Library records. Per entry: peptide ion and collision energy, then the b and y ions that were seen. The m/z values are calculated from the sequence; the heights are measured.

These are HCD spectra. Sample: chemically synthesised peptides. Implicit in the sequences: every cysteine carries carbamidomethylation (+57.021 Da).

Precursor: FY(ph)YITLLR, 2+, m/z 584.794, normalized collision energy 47
- (175.119 999) y1
- (288.203 190) y2
- (391.105 639) b2
- (401.287 170) y3
- (502.335 350) y4
- (554.169 40) b3
- (615.419 210) y5
- (778.482 260) y6
- (1021.512 40) y7

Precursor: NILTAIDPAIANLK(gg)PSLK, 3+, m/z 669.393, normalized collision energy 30
- (147.113 70) y1
- (228.134 979) b2
- (260.197 50) y2
- (341.218 340) b3
- (347.229 30) y3
- (400.255 30) y6++
- (442.266 90) b4
- (444.282 999) y4
- (457.277 30) y7++
- (492.795 40) y8++
- (513.303 50) b5
- (549.338 40) y9++
- (626.387 40) b6
- (633.382 929) y11++
- (686.420 390) y5
- (690.896 190) y12++
- (741.414 60) b7
- (747.438 140) y13++
- (782.956 50) y14++
- (799.504 160) y6
- (833.480 170) y15++
- (838.467 30) b8
- (873.991 30) b16++
- (890.022 140) y16++
- (909.504 80) b9
- (913.547 410) y7
- (984.584 709) y8
- (1093.625 20) b11
- (1097.668 200) y9
- (1168.705 80) y10
- (1265.758 579) y11
- (1380.785 230) y12
- (1493.869 30) y13

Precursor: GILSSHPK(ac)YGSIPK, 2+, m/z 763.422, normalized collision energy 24
- (147.113 50) y1
- (171.113 40) b2
- (244.166 999) y2
- (284.197 50) b3
- (357.250 20) y3
- (371.229 40) b4
- (501.303 60) y5
- (534.795 90) y9++
- (578.311 110) y10++
- (585.301 20) b11++
- (595.320 310) b6
- (621.828 210) y11++
- (664.366 40) y6
- (678.370 290) y12++
- (834.472 20) y7
- (862.478 40) b8
- (931.525 589) y8
- (1025.542 70) b9
- (1068.584 100) y9
- (1082.563 20) b10
- (1155.616 80) y10
- (1169.595 140) b11
- (1242.648 120) y11
- (1282.679 789) b12
- (1355.732 20) y12

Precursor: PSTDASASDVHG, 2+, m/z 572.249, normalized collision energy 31
- (185.092 559) b2
- (213.098 759) y2
- (286.140 90) b3
- (312.167 420) y3
- (401.167 380) b4
- (472.204 200) b5
- (514.226 260) y5
- (534.733 290) b11++
- (585.263 230) y6
- (672.295 999) y7
- (743.332 480) y8
- (832.332 240) b9
- (858.359 430) y9
- (959.406 599) y10
- (1046.438 559) y11

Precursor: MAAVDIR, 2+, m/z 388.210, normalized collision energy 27
- (175.119 80) y1
- (203.085 400) b2
- (274.122 160) b3
- (288.203 999) y2
- (403.230 160) y3
- (502.298 190) y4
- (573.336 979) y5
- (644.373 899) y6

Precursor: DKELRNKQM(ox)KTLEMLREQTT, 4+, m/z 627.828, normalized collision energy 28
- (120.066 736) y1
- (221.113 263) y2
- (244.129 105) b2
- (463.582 105) b11+++
- (501.277 210) b12+++
- (544.291 210) b13+++
- (587.971 210) b14+++
- (625.666 53) b15+++
- (634.315 158) y5
- (644.346 158) b10++
- (677.699 105) b16+++
- (694.869 53) b11++
- (712.714 53) y17+++
- (720.714 105) b17+++
- (747.400 158) y6
- (751.411 53) b12++
- (755.728 315) y18+++
- (756.400 210) b6
- (763.400 999) b18+++
- (797.082 841) b19+++
- (815.933 105) b13++
- (878.440 158) y7
- (881.453 105) b14++
- (1007.483 105) y8

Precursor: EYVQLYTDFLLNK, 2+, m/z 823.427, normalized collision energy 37
- (147.113 130) y1
- (261.156 709) y2
- (293.113 999) b2
- (374.240 500) y3
- (392.182 140) b3
- (487.324 230) y4
- (507.269 10) y8++
- (520.240 50) b4
- (633.324 30) b5
- (634.392 270) y5
- (749.419 130) y6
- (850.467 220) y7
- (1013.530 300) y8
- (1126.614 170) y9
- (1254.673 40) y10
- (1353.741 20) y11